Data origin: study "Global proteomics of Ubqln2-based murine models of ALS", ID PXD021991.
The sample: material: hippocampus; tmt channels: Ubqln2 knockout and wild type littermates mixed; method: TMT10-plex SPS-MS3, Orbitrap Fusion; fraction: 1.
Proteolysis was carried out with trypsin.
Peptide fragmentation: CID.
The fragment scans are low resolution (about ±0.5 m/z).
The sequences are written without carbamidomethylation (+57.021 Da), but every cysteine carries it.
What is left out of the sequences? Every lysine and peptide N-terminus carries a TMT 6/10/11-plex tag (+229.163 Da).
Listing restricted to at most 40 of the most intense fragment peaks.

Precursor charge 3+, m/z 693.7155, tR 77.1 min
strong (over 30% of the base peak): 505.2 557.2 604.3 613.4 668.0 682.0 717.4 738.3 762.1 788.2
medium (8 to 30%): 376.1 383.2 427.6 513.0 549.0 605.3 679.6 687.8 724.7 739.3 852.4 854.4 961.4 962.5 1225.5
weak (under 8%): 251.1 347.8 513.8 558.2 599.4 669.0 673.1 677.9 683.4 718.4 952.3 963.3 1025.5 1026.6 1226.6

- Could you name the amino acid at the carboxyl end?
  Lysine, i.e. K.

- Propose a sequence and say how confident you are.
  VLDHAMEAEHLVEK, very strong

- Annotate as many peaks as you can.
  y1 = 376.1; y2 = 505.2; y3 = 604.3; y4 = 717.4; y5 = 854.4; y5^2 = 427.6; y11^2 = 762.1; b3 = 557.2; b4^2 = 347.8; b5^2 = 383.2; b7 = 1025.5; b7^2 = 513.0; b8^2 = 549.0; b9 = 1225.5; b9^2 = 613.4; b10^2 = 682.0; b11^2 = 738.3; b12^2 = 788.2; b13^2 = 852.4; prec-H2O^3 = 687.8; b3 13C = 558.2; y3 13C = 605.3; y4 13C = 718.4; b9 13C = 1226.6

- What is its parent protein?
  Spectrin beta chain (Sptbn2, Q68FG2, Mus musculus), residues 296 to 309.